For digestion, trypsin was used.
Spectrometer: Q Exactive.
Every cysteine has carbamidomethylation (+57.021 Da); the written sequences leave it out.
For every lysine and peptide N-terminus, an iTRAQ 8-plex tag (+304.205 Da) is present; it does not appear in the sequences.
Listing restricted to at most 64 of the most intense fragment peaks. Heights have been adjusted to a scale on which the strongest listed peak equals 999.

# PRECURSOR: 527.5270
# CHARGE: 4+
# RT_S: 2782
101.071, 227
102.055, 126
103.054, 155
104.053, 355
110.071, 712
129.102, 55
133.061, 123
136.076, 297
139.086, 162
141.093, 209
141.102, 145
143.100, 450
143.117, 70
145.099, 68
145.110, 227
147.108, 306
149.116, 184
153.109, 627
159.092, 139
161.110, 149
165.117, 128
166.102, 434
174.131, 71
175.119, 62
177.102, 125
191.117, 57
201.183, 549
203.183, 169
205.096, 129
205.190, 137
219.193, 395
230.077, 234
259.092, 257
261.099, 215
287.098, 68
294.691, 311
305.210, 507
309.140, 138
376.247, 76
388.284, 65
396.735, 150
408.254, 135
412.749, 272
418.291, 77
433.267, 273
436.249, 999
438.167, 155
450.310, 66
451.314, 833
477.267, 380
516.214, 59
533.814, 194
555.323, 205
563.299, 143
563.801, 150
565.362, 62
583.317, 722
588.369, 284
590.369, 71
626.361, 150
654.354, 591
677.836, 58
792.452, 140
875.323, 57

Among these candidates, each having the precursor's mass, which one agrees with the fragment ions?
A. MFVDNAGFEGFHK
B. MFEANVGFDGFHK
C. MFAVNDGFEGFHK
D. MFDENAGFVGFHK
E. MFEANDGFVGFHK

Which one? C, MFAVNDGFEGFHK.

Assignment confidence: 99%
Interpreted peaks: 436.249 = b(1), 451.314 = y(1), 583.317 = b(2), 110.071 = H immonium, 654.354 = b(3), 305.210 = cleaved tag, 104.053 = M immonium, 294.691 = y(2)^2, 588.369 = y(2), 555.323 = a(2), 396.735 = y(4)^2, 563.801 = y(7)^2 13C, 626.361 = a(3), 563.299 = y(7)^2, 792.452 = y(4), 408.254 = a(1), 102.055 = E immonium, 287.098 = internal NDG, 677.836 = y(9)^2